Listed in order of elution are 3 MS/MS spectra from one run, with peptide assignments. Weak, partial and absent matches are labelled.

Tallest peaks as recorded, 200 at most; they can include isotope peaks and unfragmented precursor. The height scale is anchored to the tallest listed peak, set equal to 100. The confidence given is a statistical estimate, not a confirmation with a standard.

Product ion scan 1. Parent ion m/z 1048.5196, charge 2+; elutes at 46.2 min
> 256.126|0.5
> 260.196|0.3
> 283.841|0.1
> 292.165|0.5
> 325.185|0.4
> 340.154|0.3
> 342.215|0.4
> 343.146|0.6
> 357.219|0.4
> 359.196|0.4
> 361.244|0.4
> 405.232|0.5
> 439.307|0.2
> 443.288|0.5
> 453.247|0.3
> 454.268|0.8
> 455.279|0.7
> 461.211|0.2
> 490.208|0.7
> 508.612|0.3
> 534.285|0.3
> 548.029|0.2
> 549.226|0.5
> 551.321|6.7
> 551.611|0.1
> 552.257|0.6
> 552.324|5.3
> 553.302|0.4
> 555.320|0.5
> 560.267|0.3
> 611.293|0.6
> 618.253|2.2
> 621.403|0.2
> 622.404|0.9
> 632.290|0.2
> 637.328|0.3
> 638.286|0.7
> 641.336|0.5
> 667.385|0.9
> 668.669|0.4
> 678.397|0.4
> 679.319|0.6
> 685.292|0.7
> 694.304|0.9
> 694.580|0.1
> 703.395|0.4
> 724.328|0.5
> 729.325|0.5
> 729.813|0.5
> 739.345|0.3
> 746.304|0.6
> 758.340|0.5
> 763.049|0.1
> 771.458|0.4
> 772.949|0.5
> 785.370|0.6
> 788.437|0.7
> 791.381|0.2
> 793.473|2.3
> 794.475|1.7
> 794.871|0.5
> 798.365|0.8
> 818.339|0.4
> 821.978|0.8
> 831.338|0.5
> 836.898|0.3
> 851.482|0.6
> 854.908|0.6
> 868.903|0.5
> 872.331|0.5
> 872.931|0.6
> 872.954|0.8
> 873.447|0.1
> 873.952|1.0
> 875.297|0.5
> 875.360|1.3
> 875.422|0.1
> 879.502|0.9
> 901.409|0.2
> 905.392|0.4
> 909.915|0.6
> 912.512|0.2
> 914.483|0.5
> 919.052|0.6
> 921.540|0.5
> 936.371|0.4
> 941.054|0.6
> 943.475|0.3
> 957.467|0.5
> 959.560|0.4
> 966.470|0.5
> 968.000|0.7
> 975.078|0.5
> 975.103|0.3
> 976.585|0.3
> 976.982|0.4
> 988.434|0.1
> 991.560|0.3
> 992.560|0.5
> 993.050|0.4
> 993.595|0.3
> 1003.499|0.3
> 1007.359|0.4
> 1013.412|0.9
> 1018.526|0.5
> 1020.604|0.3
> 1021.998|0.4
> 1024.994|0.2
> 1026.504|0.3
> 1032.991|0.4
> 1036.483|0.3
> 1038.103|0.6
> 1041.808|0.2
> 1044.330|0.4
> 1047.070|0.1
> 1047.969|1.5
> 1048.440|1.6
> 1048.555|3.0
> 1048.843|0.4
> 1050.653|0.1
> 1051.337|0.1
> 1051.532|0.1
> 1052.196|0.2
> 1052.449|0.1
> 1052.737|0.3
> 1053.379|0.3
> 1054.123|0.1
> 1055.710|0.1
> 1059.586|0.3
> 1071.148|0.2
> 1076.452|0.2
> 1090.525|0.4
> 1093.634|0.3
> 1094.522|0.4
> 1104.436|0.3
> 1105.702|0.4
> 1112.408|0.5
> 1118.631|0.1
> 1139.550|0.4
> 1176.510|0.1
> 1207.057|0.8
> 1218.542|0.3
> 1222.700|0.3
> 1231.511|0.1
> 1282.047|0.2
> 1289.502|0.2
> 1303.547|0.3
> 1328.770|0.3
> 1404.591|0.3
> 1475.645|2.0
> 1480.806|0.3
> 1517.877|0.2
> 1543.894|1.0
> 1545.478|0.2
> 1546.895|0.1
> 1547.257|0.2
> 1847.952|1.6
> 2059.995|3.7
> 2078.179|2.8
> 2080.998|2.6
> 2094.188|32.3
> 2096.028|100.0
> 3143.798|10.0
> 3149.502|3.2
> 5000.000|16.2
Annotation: 260.20 is y2 | 361.24 is y3 | 621.40 is y5 | 793.47 is y7 | 921.54 is y8 | 992.56 is y9 | 1093.63 is y10 | 872.95 is y15²⁺ | 618.25 is b5 | 746.30 is b6 | 875.36 is b7 | 1303.55 is b11 | 1404.59 is b12 | 1475.65 is b13 | 794.87 is b14²⁺ | 914.48 is y16-H2O²⁺ | 694.30 is b12-NH3²⁺ | 729.33 is b13-H2O²⁺ | 729.81 is b13-NH3²⁺ | 909.92 is b16-H2O²⁺ | 966.47 is b17-H2O²⁺ | 2096.03 is parent | 794.48 is y7 M+1
Peptide call: YSTHEQEQTAQTALFTIK
ID confidence: 0.60

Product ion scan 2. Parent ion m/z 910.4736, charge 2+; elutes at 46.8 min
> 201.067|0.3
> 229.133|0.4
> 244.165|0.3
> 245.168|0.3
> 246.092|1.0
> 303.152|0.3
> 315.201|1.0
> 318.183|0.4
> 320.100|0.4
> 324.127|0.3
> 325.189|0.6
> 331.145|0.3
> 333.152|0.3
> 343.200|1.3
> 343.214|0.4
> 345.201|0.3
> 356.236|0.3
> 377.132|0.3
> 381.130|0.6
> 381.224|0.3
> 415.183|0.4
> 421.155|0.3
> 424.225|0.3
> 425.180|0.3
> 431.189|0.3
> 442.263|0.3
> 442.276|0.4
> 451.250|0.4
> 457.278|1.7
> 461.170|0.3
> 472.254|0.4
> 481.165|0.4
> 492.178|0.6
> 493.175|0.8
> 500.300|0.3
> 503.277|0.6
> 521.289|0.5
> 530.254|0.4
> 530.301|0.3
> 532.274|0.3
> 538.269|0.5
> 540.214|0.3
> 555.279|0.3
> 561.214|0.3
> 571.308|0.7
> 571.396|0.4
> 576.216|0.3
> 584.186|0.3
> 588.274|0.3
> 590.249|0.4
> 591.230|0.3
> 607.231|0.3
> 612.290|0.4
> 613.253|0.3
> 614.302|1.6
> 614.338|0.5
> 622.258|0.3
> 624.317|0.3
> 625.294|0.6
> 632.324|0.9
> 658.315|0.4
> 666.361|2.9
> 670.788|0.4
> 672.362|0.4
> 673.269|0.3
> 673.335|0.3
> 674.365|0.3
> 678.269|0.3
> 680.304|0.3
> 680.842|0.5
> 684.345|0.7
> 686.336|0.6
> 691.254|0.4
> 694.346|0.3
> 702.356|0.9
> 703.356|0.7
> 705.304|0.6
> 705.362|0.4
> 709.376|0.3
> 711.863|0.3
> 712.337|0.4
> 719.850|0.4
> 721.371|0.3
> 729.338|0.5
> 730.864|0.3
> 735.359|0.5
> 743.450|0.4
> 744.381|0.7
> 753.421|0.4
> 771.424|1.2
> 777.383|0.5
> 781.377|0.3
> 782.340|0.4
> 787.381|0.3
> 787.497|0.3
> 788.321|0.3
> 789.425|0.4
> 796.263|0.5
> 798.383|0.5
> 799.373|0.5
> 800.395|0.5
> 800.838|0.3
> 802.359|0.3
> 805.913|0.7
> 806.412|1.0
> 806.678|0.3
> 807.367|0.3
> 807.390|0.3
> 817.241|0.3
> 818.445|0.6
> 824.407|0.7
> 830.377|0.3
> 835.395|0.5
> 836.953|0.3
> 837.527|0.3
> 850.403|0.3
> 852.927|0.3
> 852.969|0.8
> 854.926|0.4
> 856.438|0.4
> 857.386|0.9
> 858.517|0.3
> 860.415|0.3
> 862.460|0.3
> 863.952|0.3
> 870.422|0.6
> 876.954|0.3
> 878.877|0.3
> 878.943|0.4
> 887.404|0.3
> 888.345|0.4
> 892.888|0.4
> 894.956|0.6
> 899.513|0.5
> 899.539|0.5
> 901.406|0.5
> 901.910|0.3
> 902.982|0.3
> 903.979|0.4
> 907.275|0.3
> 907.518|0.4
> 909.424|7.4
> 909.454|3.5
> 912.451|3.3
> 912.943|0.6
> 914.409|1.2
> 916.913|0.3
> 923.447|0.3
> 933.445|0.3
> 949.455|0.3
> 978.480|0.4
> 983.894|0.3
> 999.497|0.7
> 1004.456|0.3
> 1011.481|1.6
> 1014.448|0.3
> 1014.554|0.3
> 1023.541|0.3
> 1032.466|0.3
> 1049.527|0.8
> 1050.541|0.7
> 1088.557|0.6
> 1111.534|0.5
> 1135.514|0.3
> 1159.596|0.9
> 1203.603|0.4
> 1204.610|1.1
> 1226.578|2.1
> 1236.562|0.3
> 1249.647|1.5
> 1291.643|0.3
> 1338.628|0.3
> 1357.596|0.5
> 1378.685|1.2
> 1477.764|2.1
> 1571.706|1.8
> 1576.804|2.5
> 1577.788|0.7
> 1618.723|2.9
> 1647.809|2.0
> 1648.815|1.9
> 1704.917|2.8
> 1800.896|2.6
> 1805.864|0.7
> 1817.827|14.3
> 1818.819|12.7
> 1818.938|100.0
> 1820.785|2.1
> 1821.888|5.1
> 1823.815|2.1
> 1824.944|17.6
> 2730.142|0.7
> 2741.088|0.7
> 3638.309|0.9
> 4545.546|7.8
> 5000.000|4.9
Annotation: 244.17 is y2 | 315.20 is y3 | 457.28 is y5 | 735.36 is y7 | 806.41 is y8 | 1049.53 is y10 | 1249.65 is y12 | 1378.69 is y13 | 1477.76 is y14 | 1704.92 is y16 | 852.97 is y16²⁺ | 343.20 is b3 | 442.26 is b4 | 571.31 is b5 | 672.36 is b6 | 771.42 is b7 | 899.51 is b8 | 1014.55 is b9 | 1576.80 is b15 | 555.28 is y6-NH3 | 680.84 is y13-H2O²⁺ | 730.86 is y14-NH3²⁺ | 325.19 is b3-H2O | 753.42 is b7-H2O | 673.34 is b12-H2O²⁺ | 744.38 is b14-H2O²⁺
Peptide call: DKVVETVKDAYDAAAPK
ID confidence: 0.90

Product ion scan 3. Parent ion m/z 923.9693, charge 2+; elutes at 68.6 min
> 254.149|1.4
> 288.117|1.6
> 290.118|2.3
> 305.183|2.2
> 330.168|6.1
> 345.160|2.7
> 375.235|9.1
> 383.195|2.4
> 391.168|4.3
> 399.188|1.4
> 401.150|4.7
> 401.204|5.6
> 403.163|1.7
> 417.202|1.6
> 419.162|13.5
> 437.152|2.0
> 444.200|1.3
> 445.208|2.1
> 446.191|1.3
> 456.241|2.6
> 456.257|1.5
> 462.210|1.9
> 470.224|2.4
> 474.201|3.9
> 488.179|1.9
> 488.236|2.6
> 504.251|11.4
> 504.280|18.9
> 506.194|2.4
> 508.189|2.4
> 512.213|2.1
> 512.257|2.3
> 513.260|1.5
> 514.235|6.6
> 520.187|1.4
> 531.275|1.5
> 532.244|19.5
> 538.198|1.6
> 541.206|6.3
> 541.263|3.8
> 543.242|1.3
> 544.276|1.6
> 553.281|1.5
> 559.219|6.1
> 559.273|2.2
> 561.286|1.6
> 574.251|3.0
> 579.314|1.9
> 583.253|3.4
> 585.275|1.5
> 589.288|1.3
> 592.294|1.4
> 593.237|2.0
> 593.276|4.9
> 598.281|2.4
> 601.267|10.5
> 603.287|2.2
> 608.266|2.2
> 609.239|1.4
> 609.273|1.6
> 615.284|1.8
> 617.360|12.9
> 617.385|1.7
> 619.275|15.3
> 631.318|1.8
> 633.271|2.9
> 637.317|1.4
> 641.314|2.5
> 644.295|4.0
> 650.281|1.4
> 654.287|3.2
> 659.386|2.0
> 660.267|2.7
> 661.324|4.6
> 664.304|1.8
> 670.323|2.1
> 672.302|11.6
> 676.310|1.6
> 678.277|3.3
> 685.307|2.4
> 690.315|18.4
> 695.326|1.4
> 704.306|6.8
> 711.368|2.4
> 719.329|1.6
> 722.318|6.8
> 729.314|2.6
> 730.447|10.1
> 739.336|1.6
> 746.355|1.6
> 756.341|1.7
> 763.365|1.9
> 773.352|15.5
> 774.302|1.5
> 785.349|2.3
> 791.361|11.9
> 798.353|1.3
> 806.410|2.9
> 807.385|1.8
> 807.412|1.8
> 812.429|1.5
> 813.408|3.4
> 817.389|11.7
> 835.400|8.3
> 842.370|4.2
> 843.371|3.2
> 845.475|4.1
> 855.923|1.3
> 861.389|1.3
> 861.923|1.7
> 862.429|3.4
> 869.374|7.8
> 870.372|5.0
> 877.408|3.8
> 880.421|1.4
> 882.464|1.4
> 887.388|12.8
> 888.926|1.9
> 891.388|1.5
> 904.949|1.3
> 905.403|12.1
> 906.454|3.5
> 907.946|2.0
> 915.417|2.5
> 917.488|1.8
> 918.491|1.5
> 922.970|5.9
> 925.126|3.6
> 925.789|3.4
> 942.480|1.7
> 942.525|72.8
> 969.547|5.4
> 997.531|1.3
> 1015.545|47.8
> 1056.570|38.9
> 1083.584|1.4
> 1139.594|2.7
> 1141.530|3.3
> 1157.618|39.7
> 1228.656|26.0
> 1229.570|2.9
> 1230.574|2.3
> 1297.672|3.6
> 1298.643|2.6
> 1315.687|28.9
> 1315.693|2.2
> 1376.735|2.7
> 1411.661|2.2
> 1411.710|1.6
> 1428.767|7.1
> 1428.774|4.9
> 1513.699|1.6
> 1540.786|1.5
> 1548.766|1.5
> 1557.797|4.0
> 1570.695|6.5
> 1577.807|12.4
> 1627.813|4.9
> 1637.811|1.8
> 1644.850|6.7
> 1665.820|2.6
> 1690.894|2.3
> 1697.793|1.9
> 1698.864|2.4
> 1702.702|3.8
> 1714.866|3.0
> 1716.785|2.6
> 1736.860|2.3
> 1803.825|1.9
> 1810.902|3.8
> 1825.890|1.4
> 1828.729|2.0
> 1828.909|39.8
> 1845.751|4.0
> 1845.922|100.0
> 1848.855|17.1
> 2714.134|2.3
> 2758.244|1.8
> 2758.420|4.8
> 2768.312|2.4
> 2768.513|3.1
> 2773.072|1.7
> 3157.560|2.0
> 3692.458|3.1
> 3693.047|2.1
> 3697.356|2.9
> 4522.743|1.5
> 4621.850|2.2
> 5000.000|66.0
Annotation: 375.24 is y3 | 504.28 is y4 | 617.36 is y5 | 730.45 is y6 | 1157.62 is y10 | 579.31 is y10²⁺ | 1228.66 is y11 | 1315.69 is y12 | 1428.77 is y13 | 1557.80 is y14 | 1644.85 is y15 | 290.12 is b3 | 419.16 is b4 | 532.24 is b5 | 619.28 is b6 | 690.32 is b7 | 891.39 is b9 | 1139.59 is y10-H2O | 1297.67 is y12-H2O | 1540.79 is y14-NH3 | 1627.81 is y15-NH3 | 1698.86 is y16-NH3 | 401.15 is b4-H2O | 514.24 is b5-H2O | 601.27 is b6-H2O | 672.30 is b7-H2O | 391.17 is a4 | 504.25 is a5 | 330.17 is SEI internal | 401.20 is ASEI internal
Peptide call: MASEISASNPELLESLR
ID confidence: 0.99

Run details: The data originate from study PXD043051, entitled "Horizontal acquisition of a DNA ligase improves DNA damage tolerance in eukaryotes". The sample derives from Adineta vaga. Sample conditions: material: whole animal soluble protein extract. Protease used: trypsin. Run on timsTOF Pro.